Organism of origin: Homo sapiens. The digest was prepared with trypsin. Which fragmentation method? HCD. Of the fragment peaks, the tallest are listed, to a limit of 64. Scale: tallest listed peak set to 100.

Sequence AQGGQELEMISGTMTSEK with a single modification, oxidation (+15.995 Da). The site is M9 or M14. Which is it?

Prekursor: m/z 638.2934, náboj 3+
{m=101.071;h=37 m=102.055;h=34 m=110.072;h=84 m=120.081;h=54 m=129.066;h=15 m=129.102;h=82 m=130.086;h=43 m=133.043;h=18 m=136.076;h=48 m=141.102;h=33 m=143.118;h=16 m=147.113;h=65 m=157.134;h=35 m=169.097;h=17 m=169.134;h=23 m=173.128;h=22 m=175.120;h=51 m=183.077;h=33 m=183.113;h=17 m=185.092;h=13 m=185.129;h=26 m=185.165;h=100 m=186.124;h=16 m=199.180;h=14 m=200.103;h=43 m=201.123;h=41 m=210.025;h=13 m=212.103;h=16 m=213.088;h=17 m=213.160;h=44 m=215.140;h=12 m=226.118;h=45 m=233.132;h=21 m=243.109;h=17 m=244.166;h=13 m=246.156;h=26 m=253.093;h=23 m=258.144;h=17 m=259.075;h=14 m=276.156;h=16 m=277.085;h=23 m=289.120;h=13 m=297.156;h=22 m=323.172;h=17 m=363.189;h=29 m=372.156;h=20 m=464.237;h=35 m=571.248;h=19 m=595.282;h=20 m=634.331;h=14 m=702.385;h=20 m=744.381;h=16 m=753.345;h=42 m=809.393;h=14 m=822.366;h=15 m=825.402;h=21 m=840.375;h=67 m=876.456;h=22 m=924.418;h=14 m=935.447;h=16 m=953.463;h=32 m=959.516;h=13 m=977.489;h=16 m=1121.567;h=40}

M9 is the modified position, so the peptide reads AQGGQELEM[+15.9949]ISGTMTSEK. The assignment to M9 agrees with y7 at 753.345, y8 at 840.375 and y9 at 953.463, while the assignment to M14 does not.

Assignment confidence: near certain, 99%
Matched peaks:
y1	147.113
y2	276.156
y3	363.189
y4	464.237
y5	595.282
y7	753.345
y8	840.375
y9	953.463
b2	200.103
b6	571.248
y1-H2O	129.102
y1-NH3	130.086
y2-H2O	258.144
y8-H2O	822.366
y9-H2O	935.447
b2-NH3	183.077
int. QGG	243.109
imm. Q	101.071
imm. E	102.055